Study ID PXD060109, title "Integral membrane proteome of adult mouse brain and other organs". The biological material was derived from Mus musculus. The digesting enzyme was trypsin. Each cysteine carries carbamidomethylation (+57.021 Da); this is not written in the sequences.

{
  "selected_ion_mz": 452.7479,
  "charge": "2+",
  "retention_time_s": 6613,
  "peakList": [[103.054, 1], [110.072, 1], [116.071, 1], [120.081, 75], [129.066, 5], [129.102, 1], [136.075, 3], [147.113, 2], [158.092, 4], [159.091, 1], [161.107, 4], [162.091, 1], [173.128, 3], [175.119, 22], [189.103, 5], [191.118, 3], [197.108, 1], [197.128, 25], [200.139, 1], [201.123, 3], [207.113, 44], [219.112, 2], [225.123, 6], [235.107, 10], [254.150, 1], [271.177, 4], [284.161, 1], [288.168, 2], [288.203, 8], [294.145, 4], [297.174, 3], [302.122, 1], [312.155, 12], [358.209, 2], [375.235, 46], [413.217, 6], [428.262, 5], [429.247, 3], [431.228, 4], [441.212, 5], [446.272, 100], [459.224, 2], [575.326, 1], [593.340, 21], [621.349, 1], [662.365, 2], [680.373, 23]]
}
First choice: (-17.03)-QISFASLR - 99%
Elemental formula: C41H65N11O12; Backbone bonds with an ion: 6 of 7; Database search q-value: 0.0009; Source protein: Mitochondrial brown fat uncoupling protein 1 (Ucp1, P12242); Protein positions: 85-92; Neutral mass: 903.481 Da; Order not shown by the fragments: Q1-I2
Peak labels:
- y1, 175.119
- y2, 288.203
- y3, 375.235
- y4, 446.272
- y5, 593.340
- y5(2+), 297.174
- y6, 680.373
- b2, 225.123
- b3, 312.155
- b4, 459.224
- y1-NH3, 158.092
- y2-NH3, 271.177
- y3-NH3, 358.209
- y4-H2O, 428.262
- y4-NH3, 429.247
- y5-H2O, 575.326
- y5-H2O(2+), 288.168
- y6-H2O, 662.365
- b2-H2O, 207.113
- b3-H2O, 294.145
- b4-H2O, 441.212
- a2, 197.128
- a3, 284.161
- a4, 431.228
- int IS-CO, 173.128
- int FA-CO, 191.118
- int IS, 201.123
- int FA, 219.112
- int SF, 235.107
- F immonium, 120.081